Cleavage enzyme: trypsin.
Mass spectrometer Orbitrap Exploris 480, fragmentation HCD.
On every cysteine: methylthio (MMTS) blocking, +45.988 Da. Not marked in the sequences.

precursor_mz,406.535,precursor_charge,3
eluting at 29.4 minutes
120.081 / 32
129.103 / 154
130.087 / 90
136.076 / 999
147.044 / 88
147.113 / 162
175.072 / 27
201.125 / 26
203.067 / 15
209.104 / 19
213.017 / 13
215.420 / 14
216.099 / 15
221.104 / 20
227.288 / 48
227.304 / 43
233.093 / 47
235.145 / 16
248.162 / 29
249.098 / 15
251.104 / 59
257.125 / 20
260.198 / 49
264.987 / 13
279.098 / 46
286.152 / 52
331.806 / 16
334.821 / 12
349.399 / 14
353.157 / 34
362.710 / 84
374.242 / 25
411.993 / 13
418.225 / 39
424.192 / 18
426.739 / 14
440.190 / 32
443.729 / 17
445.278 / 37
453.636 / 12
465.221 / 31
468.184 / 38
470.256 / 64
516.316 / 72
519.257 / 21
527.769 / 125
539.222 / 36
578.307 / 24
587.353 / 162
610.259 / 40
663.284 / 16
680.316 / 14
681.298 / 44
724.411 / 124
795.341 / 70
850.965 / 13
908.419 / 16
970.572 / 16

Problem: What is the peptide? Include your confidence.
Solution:
* YDSQHAAANLK (prob. 99%)

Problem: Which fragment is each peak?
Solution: 129.103 [y(1)-18], 130.087 [y(1)-17], 136.076 [immonium Y], 147.113 [y(1)], 175.072 [int DS-28], 203.067 [int DS], 209.104 [int HA], 216.099 [int SQ], 251.104 [a(2)], 257.125 [int AAN], 260.198 [y(2)], 279.098 [b(2)], 353.157 [int SQH], 362.710 [y(7)^2+], 374.242 [y(3)], 418.225 [y(8)-17^2+], 424.192 [int SQHA], 426.739 [y(8)^2+], 445.278 [y(4)], 468.184 [int DSQH], 470.256 [y(9)^2+], 516.316 [y(5)], 519.257 [y(10)-17^2+], 527.769 [y(10)^2+], 587.353 [y(6)], 724.411 [y(7)]

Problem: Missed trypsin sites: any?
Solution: Count: 0.